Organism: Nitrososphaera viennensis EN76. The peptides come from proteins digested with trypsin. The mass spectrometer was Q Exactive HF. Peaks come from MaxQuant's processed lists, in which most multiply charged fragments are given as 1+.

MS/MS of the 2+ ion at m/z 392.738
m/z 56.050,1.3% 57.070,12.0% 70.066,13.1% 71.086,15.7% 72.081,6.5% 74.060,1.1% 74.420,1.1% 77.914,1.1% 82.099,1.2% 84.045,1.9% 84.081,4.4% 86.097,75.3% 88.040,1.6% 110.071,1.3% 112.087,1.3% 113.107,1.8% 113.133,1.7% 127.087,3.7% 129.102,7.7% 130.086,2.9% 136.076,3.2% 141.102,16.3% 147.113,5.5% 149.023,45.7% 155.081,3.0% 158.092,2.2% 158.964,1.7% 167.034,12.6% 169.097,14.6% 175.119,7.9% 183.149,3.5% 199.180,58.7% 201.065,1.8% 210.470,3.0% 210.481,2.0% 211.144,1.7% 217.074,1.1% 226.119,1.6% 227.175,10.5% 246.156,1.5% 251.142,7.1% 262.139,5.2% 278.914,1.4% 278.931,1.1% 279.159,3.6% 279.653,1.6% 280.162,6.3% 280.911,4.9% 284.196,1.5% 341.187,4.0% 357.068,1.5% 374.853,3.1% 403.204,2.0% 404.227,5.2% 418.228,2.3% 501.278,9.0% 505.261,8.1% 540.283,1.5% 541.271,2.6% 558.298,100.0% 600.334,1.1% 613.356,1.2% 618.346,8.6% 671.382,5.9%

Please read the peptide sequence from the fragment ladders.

The precursor ion (m/z 392.738, charge 2+) has a neutral mass of 783.461 Da.

We read the y series from the C-terminus, starting from water plus a proton (19.018):
y1 175.119: +156.101 = R
y2 246.156: +71.037 = A
y4 404.227: +158.071 = a gap that could be A + S, or G + T
y5 501.278: +97.051 = P
y6 558.298: +57.020 = G
y7 671.382: +113.084 = L/I
Intact peptide (MH+) less the final y ion: 113.09 = L/I

b series, read from the N-terminus, beginning at a proton (1.007):
b2 227.175: +226.168 = a gap consistent with L/I + L/I
b3 284.196: +57.021 = G

So far the sequence reads LLGP[gap 158.071]AR, with masses in place of the unread parts. L is written for L/I.

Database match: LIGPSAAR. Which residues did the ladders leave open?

- SA: calculated 158.069, observed 158.071
Total: 783.460 Da calculated, 783.461 Da from the precursor.

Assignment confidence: confident, 99%
Annotation: immonium P = 70.066, immonium L/I = 86.097, immonium R-NH3 = 112.087, int(GP-CO) = 127.087, int(GP) = 155.081, y1-NH3 = 158.092, y1 = 175.119, a2 = 199.180, b2 = 227.175, y2 = 246.156, y5^2 = 251.142, y6^2 = 279.653, b3 = 284.196, y4 = 404.227, y5 = 501.278, y6-H2O = 540.283, y6-NH3 = 541.271, y6 = 558.298, y7 = 671.382